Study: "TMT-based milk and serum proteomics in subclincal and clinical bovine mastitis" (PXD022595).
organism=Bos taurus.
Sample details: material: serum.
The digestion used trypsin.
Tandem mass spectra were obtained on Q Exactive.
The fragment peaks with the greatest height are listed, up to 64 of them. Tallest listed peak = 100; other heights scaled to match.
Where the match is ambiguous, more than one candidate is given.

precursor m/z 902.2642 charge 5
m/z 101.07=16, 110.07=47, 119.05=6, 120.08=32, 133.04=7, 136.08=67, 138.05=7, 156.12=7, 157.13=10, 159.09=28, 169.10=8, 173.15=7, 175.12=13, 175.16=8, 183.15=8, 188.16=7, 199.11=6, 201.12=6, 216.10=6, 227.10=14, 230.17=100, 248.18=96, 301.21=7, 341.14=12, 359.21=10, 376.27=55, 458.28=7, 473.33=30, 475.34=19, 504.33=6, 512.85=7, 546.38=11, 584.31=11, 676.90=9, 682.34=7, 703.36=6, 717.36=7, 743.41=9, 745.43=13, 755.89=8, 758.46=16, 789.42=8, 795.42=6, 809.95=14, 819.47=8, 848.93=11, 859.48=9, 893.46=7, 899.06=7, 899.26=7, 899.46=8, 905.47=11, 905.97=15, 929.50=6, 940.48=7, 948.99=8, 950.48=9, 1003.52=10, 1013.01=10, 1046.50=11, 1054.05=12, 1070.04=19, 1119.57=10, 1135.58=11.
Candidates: {"(tmt)-AYSMLTITERDWLSQNVYTC(cam)QVEHNK(tmt)ETFQK(tmt)": "99%"}
Precursor error: -1.6 ppm | Explained intensity: 58% | Bond coverage: 18 of 30 | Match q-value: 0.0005 | Neutral mass: 4506.285 Da | Stretches of unproven order: Y2-M4, T6-D11, C20-Q21, N25-F29
Peaks accounted for: 101.07 = imm Q; 110.07 = imm H; 120.08 = imm F; 133.04 = imm C(cam); 136.08 = imm Y; 159.09 = imm W; 201.12 = int(LS); 216.10 = int(SQ); 230.17 = cleaved tag; 301.21 = b1; 376.27 = y1; 504.33 = y2; 676.90 = y7^2+; 682.34 = b4; 745.43 = y8^2+; 755.89 = b11^2+; 795.42 = b5; 809.95 = y9^2+; 848.93 = b12^2+; 859.48 = y10^2+; 905.47 = b13^2+; 905.97 = b13^2+ isotope; 940.48 = b14-NH3^2+; 948.99 = b14^2+; 1003.52 = y12^2+; 1013.01 = b15^2+; 1054.05 = y13^2+; 1070.04 = b16^2+; 1119.57 = b17^2+; 1135.58 = y14^2+